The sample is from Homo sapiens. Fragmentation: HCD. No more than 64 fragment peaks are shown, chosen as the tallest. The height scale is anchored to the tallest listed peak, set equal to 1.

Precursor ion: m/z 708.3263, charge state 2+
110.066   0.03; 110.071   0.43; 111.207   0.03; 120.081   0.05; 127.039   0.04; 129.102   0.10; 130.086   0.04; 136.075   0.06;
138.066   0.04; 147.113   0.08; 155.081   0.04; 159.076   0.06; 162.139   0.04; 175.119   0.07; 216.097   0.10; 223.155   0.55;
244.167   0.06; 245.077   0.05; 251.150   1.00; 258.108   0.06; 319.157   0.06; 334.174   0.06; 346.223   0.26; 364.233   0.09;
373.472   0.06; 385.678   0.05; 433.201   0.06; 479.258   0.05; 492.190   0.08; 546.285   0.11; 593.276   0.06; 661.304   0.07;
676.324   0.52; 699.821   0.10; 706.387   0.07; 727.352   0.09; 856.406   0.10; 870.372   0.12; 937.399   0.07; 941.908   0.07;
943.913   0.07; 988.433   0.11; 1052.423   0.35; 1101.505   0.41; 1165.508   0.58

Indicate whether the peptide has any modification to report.
Yes, the peptide has oxidation on M6.

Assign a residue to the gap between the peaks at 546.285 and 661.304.
The separation is 115.019, consistent with aspartate (D) at residue mass 115.027.

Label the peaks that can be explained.
147.113,y1 +K
319.157,y3 +GD
433.201,y4 +N
546.285,y5 +L
661.304,y6 +D
937.399,y8 +EM(+15.99)
1052.423,y9 +D
1165.508,y10 +I
251.150,b2 +HL
364.233,b3 +I
479.258,b4 +D
870.372,b7 +EM(+15.99)D
129.102,y1-H2O
130.086,y1-NH3
1101.505,y10-CH4SO
346.223,b3-H2O
223.155,a2
676.324,p-CH4SO^2+
699.821,p-NH3^2+
245.077,int DE
110.071,immonium H

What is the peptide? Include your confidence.
HLIDEM(+15.99)DLNGDK
How sure: 0.99

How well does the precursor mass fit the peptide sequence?
Theoretical m/z 708.3272; mass error -1.3 ppm.